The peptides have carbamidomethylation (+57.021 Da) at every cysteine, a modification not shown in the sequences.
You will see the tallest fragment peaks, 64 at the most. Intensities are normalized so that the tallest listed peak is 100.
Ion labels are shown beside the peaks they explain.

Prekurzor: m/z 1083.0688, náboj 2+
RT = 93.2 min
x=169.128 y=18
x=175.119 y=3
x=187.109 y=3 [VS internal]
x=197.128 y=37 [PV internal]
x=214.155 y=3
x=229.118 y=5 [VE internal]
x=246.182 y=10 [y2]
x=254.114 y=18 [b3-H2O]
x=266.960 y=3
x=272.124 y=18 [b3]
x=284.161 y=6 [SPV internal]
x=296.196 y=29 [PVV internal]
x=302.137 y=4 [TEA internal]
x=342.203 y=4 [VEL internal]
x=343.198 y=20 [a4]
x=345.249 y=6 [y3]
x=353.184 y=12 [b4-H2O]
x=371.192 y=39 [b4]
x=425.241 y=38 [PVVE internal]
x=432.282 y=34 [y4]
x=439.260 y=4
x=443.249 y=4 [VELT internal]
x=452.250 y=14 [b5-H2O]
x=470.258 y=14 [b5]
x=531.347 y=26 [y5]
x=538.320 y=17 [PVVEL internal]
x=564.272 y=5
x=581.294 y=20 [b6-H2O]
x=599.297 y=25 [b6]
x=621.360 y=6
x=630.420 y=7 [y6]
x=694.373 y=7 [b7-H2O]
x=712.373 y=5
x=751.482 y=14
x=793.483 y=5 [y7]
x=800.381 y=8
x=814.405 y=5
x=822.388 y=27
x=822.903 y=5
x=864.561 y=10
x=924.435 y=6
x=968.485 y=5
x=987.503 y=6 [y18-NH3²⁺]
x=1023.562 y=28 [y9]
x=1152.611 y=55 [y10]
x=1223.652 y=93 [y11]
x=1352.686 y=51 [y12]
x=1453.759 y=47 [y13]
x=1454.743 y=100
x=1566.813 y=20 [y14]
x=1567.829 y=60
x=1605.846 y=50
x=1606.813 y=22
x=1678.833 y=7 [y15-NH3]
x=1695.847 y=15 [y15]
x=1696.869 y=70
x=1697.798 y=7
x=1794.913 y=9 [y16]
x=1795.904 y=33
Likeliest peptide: SSPVVELTEAETEYVVSVVK 99%
Formula: C96H157N21O35 | Calculated monoisotopic mass: 2164.1151 Da | Precursor mass error: +3.7 ppm | Share of listed intensity explained: 62% | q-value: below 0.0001 | From protein: Coatomer subunit gamma (SMACR_05435, A0A8S8ZPL8) | Location: 672-691 | Species: Sordaria macrospora | Neutral mass: 2164.123 Da

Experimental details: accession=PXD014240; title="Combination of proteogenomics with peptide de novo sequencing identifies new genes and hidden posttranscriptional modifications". Taxonomy: Sordaria macrospora. The proteins had been digested by trypsin.